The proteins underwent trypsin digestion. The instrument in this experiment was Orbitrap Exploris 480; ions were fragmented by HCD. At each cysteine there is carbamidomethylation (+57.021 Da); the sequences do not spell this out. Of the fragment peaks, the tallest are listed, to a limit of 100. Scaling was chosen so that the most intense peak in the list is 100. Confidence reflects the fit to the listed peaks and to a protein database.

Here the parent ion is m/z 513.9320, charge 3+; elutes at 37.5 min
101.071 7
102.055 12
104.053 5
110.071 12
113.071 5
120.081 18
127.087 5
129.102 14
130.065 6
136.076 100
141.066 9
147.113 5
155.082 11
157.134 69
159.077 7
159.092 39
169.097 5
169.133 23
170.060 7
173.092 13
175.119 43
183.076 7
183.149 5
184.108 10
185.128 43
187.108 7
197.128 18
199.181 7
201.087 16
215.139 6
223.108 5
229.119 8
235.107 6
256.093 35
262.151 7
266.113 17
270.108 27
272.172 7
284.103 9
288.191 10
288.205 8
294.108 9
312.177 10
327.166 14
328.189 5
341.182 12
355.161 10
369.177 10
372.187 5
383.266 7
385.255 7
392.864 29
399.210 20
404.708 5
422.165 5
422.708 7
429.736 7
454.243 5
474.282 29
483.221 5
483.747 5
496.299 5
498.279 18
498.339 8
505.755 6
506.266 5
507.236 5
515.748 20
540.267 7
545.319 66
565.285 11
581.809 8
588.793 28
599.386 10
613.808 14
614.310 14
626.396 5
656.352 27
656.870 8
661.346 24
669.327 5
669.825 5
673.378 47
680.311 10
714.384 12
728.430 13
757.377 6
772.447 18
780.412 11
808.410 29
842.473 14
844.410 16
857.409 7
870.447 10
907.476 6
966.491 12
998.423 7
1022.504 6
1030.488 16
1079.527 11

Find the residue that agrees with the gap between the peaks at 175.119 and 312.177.
The spacing comes out at 137.058. That corresponds to histidine (H), residue mass 137.059.

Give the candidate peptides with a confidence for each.
ALEPVWSNM[+15.9949]ALHR
Certainty: firm

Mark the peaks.
a2: 157.134
b2: 185.128
y1: 175.119
immonium W: 159.092
y8++: 515.748
y8: 1030.488
y7: 844.410
y10++ isotope: 614.310
y10++: 613.808
y8-CH4SO: 966.491
immonium E: 102.055
immonium H: 110.071
y9++: 565.285
y7-CH4SO: 780.412
y2: 312.177
y10-CH4SO++: 581.809
y7++: 422.708
y6: 757.377
immonium M: 104.053
y11-H2O++ isotope: 669.825
y4: 496.299
y8-NH3++: 507.236
y11-H2O++: 669.327
y8-CH4SO++: 483.747

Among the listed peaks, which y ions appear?
y1, y2, y4, y6, y7, y8, y9 and y10.